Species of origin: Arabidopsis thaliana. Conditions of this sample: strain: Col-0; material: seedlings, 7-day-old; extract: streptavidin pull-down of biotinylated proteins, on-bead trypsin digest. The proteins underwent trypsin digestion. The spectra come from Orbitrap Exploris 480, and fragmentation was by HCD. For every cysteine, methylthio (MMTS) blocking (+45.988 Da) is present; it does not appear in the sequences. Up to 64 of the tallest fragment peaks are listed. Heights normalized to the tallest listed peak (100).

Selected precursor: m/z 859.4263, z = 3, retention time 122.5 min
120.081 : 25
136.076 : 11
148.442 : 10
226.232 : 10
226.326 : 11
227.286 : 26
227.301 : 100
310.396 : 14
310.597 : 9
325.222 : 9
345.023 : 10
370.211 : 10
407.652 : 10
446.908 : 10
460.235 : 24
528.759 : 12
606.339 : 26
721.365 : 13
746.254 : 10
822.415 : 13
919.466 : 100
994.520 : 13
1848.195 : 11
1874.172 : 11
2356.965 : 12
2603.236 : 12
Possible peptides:
1) LLTQVEFYFSDSNLPTDGFLNR (uncertain)
What each peak is: 120.08 Imm-F | 136.08 Imm-Y | 460.24 y(8)++ | 606.34 y(5)+ | 721.37 y(6)+ | 822.42 y(7)+ | 919.47 y(8)+ | 994.52 b(8)+